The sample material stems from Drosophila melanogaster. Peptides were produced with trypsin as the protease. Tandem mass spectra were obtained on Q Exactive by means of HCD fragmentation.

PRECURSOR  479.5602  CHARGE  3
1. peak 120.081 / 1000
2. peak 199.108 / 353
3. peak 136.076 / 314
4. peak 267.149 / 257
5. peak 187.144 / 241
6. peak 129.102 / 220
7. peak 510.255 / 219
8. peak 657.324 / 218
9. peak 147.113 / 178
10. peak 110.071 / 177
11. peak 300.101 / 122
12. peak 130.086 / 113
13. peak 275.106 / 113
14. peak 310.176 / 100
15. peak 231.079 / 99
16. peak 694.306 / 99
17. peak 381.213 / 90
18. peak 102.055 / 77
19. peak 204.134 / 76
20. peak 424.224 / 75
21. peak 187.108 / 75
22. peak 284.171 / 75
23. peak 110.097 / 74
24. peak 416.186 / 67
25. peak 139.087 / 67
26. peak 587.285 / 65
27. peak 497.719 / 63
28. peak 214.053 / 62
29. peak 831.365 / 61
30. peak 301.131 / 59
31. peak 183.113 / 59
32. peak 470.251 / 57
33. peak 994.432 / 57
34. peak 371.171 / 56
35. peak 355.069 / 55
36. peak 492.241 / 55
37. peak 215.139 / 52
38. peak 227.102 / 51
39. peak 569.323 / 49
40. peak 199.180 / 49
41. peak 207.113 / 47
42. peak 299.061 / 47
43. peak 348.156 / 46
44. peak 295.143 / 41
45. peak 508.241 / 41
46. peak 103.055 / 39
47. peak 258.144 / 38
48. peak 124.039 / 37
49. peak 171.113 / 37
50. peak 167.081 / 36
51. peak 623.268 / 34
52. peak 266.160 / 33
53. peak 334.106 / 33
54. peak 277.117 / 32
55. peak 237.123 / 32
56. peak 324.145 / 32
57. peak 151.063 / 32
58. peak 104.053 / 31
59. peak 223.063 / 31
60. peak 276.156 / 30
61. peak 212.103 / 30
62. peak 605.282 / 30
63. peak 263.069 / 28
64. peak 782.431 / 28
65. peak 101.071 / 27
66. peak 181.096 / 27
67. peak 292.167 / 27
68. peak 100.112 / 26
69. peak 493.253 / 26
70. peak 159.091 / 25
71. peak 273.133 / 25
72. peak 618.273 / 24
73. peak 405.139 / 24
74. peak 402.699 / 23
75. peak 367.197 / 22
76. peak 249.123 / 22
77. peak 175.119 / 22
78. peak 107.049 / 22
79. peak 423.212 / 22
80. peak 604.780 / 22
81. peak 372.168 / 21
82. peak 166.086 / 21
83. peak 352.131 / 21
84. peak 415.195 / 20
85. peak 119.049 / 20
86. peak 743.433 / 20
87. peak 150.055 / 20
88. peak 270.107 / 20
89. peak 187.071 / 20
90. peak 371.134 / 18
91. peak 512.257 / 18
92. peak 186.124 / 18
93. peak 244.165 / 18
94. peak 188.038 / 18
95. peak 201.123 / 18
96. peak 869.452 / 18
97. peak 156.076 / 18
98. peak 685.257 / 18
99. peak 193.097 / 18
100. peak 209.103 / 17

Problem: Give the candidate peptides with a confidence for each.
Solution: M[Oxidation]DAAYSGGVVWHK (confidence 0.99)

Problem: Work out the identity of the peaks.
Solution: 104.053 = M immonium; 110.071 = H immonium; 129.102 = y1-H2O; 130.086 = y1-NH3; 136.076 = Y immonium; 147.113 = y1; 159.091 = W immonium; 263.069 = b2; 266.160 = y2-H2O; 267.149 = y2-NH3; 270.107 = b3-CH4SO; 284.171 = y2; 334.106 = b3; 405.139 = b4; 423.212 = int. VWH; 470.251 = y3; 569.323 = y4; 782.431 = y7; 869.452 = y8